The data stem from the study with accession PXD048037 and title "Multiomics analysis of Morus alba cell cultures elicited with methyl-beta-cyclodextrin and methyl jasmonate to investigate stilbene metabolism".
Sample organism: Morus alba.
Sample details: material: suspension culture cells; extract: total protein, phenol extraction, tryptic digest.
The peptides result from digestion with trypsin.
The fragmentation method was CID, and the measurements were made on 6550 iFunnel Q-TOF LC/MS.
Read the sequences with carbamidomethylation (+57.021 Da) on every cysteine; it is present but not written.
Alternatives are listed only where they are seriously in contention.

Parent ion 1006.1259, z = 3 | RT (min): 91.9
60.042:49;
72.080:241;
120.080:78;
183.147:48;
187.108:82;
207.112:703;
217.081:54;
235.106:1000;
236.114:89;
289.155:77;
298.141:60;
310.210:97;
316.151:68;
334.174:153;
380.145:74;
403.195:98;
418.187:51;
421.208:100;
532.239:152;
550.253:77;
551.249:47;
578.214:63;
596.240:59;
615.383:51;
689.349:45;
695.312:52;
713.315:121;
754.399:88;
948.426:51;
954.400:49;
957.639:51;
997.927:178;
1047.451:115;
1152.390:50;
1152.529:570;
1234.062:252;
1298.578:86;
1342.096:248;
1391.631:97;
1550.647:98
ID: SFVSEYPIVSIEDPFDQDDWEHYAK
Estimated confidence: 90%
Other possibilities: none found
Mods: none
Share of listed intensity explained: 87%
Cleavages seen: 10 of 24
From protein: phosphopyruvate hydratase (L484_003561, W9RDF9)
Residues the ladder does not order: S1-F2, P7-I8, I11-D13, P14-D18, D19-K25
Fragment annotation:
72.080: immonium V
120.080: immonium F
187.108: VS internal
207.112: a2
217.081: SE internal
235.106: b2
298.141: VSE-H2O internal
310.210: PIV internal
316.151: VSE internal
334.174: b3
380.145: SEY internal
403.195: b4-H2O
421.208: b4
532.239: b5-H2O
550.253: b5
695.312: b6-H2O
713.315: b6
948.426: y7
954.400: y15++
997.927: y16++
1047.451: y17++
1152.529: y19++
1234.062: y20++
1298.578: y21++
1342.096: y22++
1391.631: y23++
1550.647: y12